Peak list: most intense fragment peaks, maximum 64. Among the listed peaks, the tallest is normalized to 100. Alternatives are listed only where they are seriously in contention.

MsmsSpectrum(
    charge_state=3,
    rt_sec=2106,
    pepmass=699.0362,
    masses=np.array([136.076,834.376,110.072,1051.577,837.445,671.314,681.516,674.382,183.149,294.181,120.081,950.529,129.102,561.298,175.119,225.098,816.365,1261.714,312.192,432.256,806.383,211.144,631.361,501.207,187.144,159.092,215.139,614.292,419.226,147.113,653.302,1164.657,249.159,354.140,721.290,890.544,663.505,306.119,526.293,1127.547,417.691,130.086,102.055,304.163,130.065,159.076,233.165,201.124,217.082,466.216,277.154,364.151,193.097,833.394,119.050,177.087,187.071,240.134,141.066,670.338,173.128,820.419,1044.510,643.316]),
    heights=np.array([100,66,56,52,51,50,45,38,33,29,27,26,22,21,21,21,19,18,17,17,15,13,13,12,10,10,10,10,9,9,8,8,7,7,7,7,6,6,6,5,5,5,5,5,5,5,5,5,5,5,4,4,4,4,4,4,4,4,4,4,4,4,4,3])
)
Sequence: HSQ(deam)FIGYPITLYLEKER
Reliability: moderate, 75%
Alternative assignments: HSQ(deam)FLGYPITLYLEKER - very low, 25%
Observed mass: 2094.087 Da
Fragment matches for the first candidate: 102.055 E immonium; 110.072 H immonium; 120.081 F immonium; 136.076 Y immonium; 175.119 y1; 183.149 int(PI-CO); 187.144 int(IT-CO); 211.144 int(PI); 215.139 int(IT); 217.082 int(SQ(deam)); 225.098 b2; 249.159 int(LY-CO); 277.154 int(LY); 294.181 int(PIT-H2O); 304.163 y2; 312.192 int(PIT); 354.140 b3; 364.151 int(SQ(deam)F); 417.691 b7++; 419.226 y6++; 432.256 y3; 466.216 b8++; 501.207 b4; 526.293 y8++; 561.298 y4; 614.292 b5; 631.361 y10++; 643.316 a6; 653.302 b6-H2O; 671.314 b6; 674.382 y5; 806.383 a7; 816.365 b7-H2O; 820.419 y6-NH3; 834.376 b7; 837.445 y6; 950.529 y7; 1044.510 b9; 1051.577 y8; 1127.547 b10-H2O; 1164.657 y9; 1261.714 y10

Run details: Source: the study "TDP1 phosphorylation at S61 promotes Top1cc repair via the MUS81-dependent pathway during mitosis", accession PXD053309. Material from Homo sapiens was analysed. enzyme=trypsin. Recorded with HCD fragmentation (instrument: Q Exactive).